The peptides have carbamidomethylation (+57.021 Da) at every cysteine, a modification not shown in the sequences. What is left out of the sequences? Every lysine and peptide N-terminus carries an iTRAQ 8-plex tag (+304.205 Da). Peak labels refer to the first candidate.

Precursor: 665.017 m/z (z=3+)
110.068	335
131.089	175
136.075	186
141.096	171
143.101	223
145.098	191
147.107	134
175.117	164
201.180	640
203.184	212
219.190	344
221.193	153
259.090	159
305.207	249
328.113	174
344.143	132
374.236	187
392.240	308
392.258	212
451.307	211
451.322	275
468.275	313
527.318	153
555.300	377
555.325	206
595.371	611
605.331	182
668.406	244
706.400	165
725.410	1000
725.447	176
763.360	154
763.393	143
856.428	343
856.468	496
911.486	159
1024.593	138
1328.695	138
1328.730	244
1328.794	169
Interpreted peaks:
136.075 immonium Y
344.143 int. IDD
392.240 b1
451.322 y1
527.318 a2
555.300 b2
595.371 y3
706.400 y4-NH3
725.410 b4
856.468 b5
Peptide candidates: {"SYLGMIDDAQGSK": "very strong, 99%"}
PTMs: only the fixed ones; Share of listed intensity explained: 36%; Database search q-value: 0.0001; Precursor neutral mass: 1992.029 Da; Order not fixed by the main ion series: L3-G4, I6-Q10, G11-S12

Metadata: The biological source of the sample is Arachis hypogaea. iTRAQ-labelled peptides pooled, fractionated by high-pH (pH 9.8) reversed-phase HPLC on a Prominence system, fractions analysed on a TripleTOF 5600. Recorded for this sample: run type: fraction series; material: shell; extract: high-pH reversed-phase peptide fraction; itraq channels: mixed treatment conditions. enzyme=trypsin. Data were collected on TripleTOF 5600.